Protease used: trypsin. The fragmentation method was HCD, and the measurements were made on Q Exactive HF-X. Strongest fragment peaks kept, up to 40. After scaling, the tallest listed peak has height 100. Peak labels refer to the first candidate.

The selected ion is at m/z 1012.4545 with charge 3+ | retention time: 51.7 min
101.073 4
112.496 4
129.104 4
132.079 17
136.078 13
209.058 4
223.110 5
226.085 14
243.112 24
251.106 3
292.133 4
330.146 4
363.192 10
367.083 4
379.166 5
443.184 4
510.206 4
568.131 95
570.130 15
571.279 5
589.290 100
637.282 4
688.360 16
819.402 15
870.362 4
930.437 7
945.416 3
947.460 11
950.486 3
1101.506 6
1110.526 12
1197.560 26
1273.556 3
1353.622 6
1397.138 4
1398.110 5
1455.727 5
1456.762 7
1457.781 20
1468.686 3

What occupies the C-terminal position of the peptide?
Residue: lysine (K).

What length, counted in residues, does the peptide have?
A total of 27 residues.

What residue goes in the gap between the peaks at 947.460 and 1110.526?
The residue matching the gap of 163.066 is tyrosine (Y), residue mass 163.063.

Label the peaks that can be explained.
363.192 is y3 +SEK; 589.290 is y5 +PE; 688.360 is y6 +V; 819.402 is y7 +M; 947.460 is y8 +Q; 1110.526 is y9 +Y; 1197.560 is y10 +S; 1468.686 is y13 +DGV; 243.112 is b2 +NQ; 330.146 is b3 +S; 945.416 is b8; 1101.506 is b10 +GV; 1273.556 is b12 +GD; 637.282 is b12^2; 870.362 is b16^2; 129.104 is y1-18; 571.279 is y5-18; 930.437 is y8-17; 226.085 is b2-17; 223.110 is int. SY-28; 251.106 is int. SY; 292.133 is int. YQ; 379.166 is int. SYQ; 443.184 is int. PESE; 510.206 is int. SYQM; 101.073 is imm Q; 136.078 is imm Y

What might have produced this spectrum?
NQSSDYLHGVGDMYDGVSYQMVPESEK
Estimated confidence: 0.99

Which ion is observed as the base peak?
The ion y5 gives the peak at m/z 589.290; it corresponds to the last 5 residues (PESEK), charge 1+.

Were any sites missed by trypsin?
No missed sites.

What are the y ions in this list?
y3, y5, y6, y7, y8, y9, y10 and y13.